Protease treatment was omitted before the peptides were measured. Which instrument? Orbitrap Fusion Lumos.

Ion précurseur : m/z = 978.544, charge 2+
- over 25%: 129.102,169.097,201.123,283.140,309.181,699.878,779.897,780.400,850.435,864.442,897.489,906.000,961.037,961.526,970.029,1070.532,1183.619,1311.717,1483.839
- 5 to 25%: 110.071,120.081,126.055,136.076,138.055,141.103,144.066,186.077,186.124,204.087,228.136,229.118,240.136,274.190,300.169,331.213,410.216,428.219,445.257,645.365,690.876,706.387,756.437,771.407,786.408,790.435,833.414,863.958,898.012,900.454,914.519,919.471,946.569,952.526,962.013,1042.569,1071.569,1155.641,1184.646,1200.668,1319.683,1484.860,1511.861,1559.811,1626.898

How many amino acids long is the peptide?
Number of residues: 19.

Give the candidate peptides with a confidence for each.
AGVEAMARNGLLKSINGKQ-[Amidated]
Confidence: 99%

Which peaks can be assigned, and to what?
ion	m/z
b3+	228.136
y2+	274.190
internal-NGK	300.169
y3+	331.213
b5+	428.219
y4+	445.257
y6+	645.365
b14-H2O++	690.876
b14++	699.878
y7-NH3+	756.437
b8+	786.408
b18-NH3++	897.489
b9+	900.454
b18++	906.000
y17++	914.519
parent-NH3++	970.029
b11+	1070.532
a12+	1155.641
b12+	1183.619
b13+	1311.717
b15+	1511.861

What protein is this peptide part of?
Uncharacterized protein LOC103508462 isoform X1 (LOC103508462, A0A3Q0IWU5), residues 346 to 364; it is shared, with other genes numbering 1.

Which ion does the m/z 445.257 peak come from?
m/z 445.257: y4+, the last 4 residues (NGKQ), charge 1+.

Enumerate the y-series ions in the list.
y2, y3, y4, y6 and y17.

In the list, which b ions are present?
b3, b5, b8, b9, b11, b12, b13, b14, b15 and b18.